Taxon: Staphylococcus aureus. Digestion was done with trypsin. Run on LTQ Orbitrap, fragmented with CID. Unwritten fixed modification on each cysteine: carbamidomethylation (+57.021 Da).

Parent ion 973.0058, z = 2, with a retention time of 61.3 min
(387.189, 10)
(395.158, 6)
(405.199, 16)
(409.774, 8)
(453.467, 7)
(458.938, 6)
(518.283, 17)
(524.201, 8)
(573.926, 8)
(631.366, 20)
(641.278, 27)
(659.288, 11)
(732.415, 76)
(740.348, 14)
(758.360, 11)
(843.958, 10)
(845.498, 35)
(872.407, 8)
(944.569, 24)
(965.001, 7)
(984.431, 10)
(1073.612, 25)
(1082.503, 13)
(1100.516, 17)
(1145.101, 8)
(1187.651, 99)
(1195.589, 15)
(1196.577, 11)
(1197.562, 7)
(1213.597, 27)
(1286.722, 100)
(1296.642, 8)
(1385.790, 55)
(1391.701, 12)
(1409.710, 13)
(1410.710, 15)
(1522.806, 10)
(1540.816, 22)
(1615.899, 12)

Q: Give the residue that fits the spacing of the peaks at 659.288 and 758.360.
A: Gap 99.072: valine (V), residue mass 99.068.

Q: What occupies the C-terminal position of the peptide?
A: Lysine, K.

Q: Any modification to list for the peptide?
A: No, nothing to report.

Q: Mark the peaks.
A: y11 1286.722, y10 1187.651, y6 732.415, y12 1385.790, y7 845.498, b6-H2O 641.278, b11 1213.597, y9 1073.612, y8 944.569, b14 1540.816, y5 631.366, b10 1100.516, y4 518.283, y3 405.199, b11-H2O 1195.589, b13-NH3 1410.710, b7-H2O 740.348, b10-H2O 1082.503, b13-H2O 1409.710, y14 1615.899, b11-NH3 1196.577, b6 659.288, b7 758.360, y15^2 843.958, b14-H2O 1522.806, y3-H2O 387.189, b8 872.407, b12-H2O 1296.642

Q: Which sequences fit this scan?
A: EEATEVVNEVITLLEEK
Confidence: 99%
Next best: none in contention

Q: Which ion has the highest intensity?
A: mz=1286.722; ion=y11; description=the last 11 residues (VNEVITLLEEK), charge 1+

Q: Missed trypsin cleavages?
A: No.

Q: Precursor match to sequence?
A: That is an error of +1.6 ppm, since the calculated m/z is 973.0042.

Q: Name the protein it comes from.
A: PurR: transcription regulator associated with purine metabolism (purR_1, A0A380DJ37), residues 78 to 94 (not unique: other genes encoding it, 2).